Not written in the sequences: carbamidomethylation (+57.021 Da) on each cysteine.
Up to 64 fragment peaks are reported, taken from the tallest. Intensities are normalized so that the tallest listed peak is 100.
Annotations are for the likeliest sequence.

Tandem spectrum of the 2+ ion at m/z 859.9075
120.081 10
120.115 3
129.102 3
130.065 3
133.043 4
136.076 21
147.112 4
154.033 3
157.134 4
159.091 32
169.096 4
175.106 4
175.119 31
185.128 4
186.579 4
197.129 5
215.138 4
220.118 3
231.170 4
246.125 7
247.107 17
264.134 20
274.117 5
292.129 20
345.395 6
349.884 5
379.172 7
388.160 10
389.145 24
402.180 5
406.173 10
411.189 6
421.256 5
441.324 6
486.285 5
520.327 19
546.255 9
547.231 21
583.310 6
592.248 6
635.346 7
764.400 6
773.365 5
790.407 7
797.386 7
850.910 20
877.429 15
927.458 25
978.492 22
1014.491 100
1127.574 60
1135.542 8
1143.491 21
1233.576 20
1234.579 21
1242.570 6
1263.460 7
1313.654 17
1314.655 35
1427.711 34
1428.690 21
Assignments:
- y1 +R, 175.119
- y3 +FV, 421.256
- y4 +V, 520.327
- y5 +D, 635.346
- y6 +E, 764.400
- y7 +Y, 927.458
- y8 +S, 1014.491
- y9 +L, 1127.574
- y10 +W, 1313.654
- y11 +N, 1427.711
- b2 +QY, 292.129
- b3 +N, 406.173
- b4 +W, 592.248
- b2-18, 274.117
- b3-18, 388.160
- b3-17, 389.145
- a2, 264.134
- p-18(2+), 850.910
- immonium F, 120.081
- immonium Y, 136.076
- immonium W, 159.091
Best candidate: QYNWLSYEDVFVR (prob. 0.90)
Elemental formula: C81H111N19O23; Theoretical neutral mass: 1717.8100 Da; Precursor mass error: -5.6 ppm; Intensity explained: 58%; Neutral mass: 1717.800 Da; Order not shown by the fragments: Q1-Y2, F11-V12

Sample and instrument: The sample under study is from Homo sapiens. Sample conditions: run type: fraction series; strain: MHCC97H; material: cells; health: hepatocellular carcinoma; method: Q Exactive, data-dependent LC-MS/MS; fraction: fraction 11. Precursor fragmentation: HCD.